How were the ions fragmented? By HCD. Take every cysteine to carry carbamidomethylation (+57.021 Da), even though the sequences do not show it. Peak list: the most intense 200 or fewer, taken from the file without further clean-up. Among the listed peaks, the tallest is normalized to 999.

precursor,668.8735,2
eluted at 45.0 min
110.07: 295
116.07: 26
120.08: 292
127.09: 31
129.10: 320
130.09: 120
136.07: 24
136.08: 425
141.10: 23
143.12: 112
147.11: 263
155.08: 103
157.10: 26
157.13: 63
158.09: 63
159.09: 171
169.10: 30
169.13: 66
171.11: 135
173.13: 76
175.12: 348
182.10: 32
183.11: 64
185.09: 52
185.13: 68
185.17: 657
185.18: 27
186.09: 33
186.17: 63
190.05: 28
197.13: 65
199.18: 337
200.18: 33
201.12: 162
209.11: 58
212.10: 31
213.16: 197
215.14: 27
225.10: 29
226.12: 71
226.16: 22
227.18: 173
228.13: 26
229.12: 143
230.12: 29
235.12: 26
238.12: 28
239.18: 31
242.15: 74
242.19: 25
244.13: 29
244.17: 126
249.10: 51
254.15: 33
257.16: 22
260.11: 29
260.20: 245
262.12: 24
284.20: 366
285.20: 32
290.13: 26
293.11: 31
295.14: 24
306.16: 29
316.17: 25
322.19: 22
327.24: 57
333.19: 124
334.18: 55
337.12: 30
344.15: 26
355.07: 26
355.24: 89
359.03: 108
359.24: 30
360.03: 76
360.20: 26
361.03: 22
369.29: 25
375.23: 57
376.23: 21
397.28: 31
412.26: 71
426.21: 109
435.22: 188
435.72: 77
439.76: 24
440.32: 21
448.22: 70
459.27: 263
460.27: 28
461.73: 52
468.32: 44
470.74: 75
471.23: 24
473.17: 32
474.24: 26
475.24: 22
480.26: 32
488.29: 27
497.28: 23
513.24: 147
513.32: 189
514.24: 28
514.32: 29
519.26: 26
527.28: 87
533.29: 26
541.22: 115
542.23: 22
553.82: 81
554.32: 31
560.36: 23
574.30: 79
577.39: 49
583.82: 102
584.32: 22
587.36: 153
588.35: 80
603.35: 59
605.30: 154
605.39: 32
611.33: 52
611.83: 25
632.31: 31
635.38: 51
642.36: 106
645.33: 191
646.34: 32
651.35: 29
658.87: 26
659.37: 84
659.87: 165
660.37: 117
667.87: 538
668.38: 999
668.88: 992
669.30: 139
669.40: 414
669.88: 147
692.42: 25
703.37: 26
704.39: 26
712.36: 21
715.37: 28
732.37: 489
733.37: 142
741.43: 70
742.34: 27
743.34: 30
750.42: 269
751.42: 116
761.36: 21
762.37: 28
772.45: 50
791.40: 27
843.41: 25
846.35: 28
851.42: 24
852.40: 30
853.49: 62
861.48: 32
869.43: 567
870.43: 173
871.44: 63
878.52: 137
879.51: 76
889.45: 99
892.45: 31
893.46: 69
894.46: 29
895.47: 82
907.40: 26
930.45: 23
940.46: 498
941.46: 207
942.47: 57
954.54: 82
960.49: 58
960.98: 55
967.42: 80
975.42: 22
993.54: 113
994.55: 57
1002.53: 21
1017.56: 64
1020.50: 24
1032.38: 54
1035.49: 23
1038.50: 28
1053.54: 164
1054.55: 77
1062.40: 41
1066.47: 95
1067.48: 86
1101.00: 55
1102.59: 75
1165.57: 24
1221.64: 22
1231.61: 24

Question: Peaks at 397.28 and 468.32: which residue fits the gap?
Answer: Measured gap 71.04 versus residue mass 71.04: a match to alanine (A).

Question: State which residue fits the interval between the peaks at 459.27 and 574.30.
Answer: Delta = 115.03; match: aspartate (D) (residue mass 115.03).

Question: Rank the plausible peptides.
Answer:
- GLLLAHSADVNAR | very high, 99%

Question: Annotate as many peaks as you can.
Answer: 175.12 y1, 360.20 y3, 459.27 y4, 574.30 y5, 645.33 y6, 732.37 y7, 869.43 y8, 435.22 y8^2+, 940.46 y9, 470.74 y9^2+, 1053.54 y10, 527.28 y10^2+, 583.82 y11^2+, 171.11 b2, 284.20 b3, 397.28 b4, 468.32 b5, 692.42 b7, 158.09 y1-NH3, 851.42 y8-H2O, 852.40 y8-NH3, 426.21 y8-H2O^2+, 461.73 y9-H2O^2+, 143.12 a2, 369.29 a4, 440.32 a5, 659.87 p-H2O^2+, 668.88 p^2+, 322.19 internal-LAH, 110.07 imm H, 285.20 b3 M+1, 435.72 y8^2+ M+1, 460.27 y4 M+1, 584.32 y11^2+ M+1, 646.34 y6 M+1, 660.37 p-H2O^2+ M+1, 733.37 y7 M+1, 870.43 y8 M+1, 871.44 y8 M+2, 941.46 y9 M+1, 942.47 y9 M+2, 1054.55 y10 M+1